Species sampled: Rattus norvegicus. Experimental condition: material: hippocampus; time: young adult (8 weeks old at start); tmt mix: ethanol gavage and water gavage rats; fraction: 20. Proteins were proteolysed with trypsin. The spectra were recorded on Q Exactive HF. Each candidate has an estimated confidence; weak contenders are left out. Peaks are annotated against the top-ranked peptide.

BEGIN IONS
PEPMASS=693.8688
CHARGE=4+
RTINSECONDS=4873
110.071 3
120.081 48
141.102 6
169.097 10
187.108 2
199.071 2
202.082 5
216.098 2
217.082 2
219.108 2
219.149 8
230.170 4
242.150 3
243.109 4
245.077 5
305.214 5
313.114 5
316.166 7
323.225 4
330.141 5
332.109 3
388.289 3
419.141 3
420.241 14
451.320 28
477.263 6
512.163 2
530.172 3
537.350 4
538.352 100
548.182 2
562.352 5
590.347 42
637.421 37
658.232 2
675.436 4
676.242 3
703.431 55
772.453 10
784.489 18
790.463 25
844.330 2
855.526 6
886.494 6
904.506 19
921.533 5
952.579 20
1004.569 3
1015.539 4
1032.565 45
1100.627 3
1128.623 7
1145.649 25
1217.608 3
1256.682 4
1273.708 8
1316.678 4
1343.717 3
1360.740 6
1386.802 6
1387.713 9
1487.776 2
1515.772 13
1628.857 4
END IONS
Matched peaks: 451.320 = y(1), 538.352 = y(2), 637.421 = y(3), 784.489 = y(4), 855.526 = y(5), 952.579 = y(6), 420.241 = b(1), 477.263 = b(2), 590.347 = b(3), 703.431 = b(4), 790.463 = b(5), 904.506 = b(6), 1032.565 = b(7), 1145.649 = b(8), 1273.708 = b(9), 1360.740 = b(10), 772.453 = b(5)-18, 886.494 = b(6)-18, 1015.539 = b(7)-17, 1128.623 = b(8)-17, 1256.682 = b(9)-17, 1343.717 = b(10)-17, 562.352 = a(3), 675.436 = a(4), 1004.569 = a(7), 141.102 = internal-PA-28, 169.097 = internal-PA, 187.108 = internal-VS, 199.071 = internal-SE-18, 202.082 = internal-SN, 216.098 = internal-QS, 217.082 = internal-SE, 242.150 = internal-QL, 243.109 = internal-NQ, 245.077 = internal-ED, 316.166 = internal-PAF, 330.141 = internal-SNQ, 332.109 = internal-SED, 419.141 = internal-SSED, 120.081 = imm F, 305.214 = cleaved tag
Proposed sequence: [+304.2071]-N[+0.9840]GLLSNQLQSSEDEPAFVSK[+304.2071]
Estimated confidence: firm, 99%
Calculated mass: 2771.4474 Da | Precursor mass error: -0.5 ppm | Cleavages seen: 16 of 19 | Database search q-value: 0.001 | Source protein: A-type voltage-gated potassium channel KCND2 (Kcnd2, Q63881) | Protein's organism: Rattus norvegicus | Measured neutral mass: 2771.446 Da | Order taken from the database: S11-E14